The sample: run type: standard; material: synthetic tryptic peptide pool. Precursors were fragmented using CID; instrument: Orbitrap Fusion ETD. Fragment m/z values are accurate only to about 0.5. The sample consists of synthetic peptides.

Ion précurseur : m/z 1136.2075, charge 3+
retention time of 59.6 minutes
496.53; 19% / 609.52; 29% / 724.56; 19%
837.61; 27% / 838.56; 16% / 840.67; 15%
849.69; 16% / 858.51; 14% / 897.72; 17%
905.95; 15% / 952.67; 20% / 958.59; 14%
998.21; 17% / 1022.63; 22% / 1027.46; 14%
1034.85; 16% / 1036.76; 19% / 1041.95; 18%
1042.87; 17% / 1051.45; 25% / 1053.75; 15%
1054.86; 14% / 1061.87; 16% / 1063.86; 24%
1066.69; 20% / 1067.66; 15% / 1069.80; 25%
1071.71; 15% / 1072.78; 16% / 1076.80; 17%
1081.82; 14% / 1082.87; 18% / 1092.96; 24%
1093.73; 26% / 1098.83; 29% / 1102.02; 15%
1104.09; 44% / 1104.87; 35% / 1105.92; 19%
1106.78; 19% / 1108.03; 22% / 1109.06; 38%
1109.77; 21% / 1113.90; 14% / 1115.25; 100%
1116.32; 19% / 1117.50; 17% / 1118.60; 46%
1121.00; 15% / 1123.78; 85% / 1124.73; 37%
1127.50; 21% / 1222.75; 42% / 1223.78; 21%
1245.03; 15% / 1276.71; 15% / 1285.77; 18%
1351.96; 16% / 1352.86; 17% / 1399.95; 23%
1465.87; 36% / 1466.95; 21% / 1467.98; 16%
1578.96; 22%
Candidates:
#1 ISTDC(cam)YDM(ox)FHNLTTIINEVGNDLDIAHLR (probable, 90%)
Modifications: carbamidomethylation on C5 and oxidation on M8
Elemental formula: C146H228N40O50S2
Theoretical neutral mass: 3405.5969 Da
Intensity explained: 36%
Bond coverage: 12 of 28
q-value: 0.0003
Neutral mass: 3405.601 Da
Ion assignments:
496.53; 19% = y(4) / 609.52; 29% = y(5) / 724.56; 19% = y(6)
837.61; 27% = y(7) / 838.56; 16% = y(7) 13C / 840.67; 15% = ?
849.69; 16% = b(14)-H2O^2+ / 858.51; 14% = b(14)^2+ / 897.72; 17% = ?
905.95; 15% = ? / 952.67; 20% = y(8) / 958.59; 14% = ?
998.21; 17% = ? / 1022.63; 22% = ? / 1027.46; 14% = ?
1034.85; 16% = ? / 1036.76; 19% = ? / 1041.95; 18% = ?
1042.87; 17% = ? / 1051.45; 25% = ? / 1053.75; 15% = ?
1054.86; 14% = ? / 1061.87; 16% = ? / 1063.86; 24% = ?
1066.69; 20% = y(9) / 1067.66; 15% = y(9) 13C / 1069.80; 25% = ?
1071.71; 15% = ? / 1072.78; 16% = ? / 1076.80; 17% = ?
1081.82; 14% = ? / 1082.87; 18% = ? / 1092.96; 24% = ?
1093.73; 26% = ? / 1098.83; 29% = ? / 1102.02; 15% = ?
1104.09; 44% = ? / 1104.87; 35% = ? / 1105.92; 19% = ?
1106.78; 19% = ? / 1108.03; 22% = ? / 1109.06; 38% = ?
1109.77; 21% = ? / 1113.90; 14% = ? / 1115.25; 100% = ?
1116.32; 19% = ? / 1117.50; 17% = ? / 1118.60; 46% = ?
1121.00; 15% = ? / 1123.78; 85% = y(10) / 1124.73; 37% = y(10) 13C
1127.50; 21% = ? / 1222.75; 42% = y(11) / 1223.78; 21% = y(11) 13C
1245.03; 15% = ? / 1276.71; 15% = y(22)^2+ or b(22)-H2O^2+ / 1285.77; 18% = b(22)^2+
1351.96; 16% = y(12) / 1352.86; 17% = ? / 1399.95; 23% = b(24)^2+
1465.87; 36% = y(13) / 1466.95; 21% = y(13) 13C / 1467.98; 16% = ?
1578.96; 22% = y(14)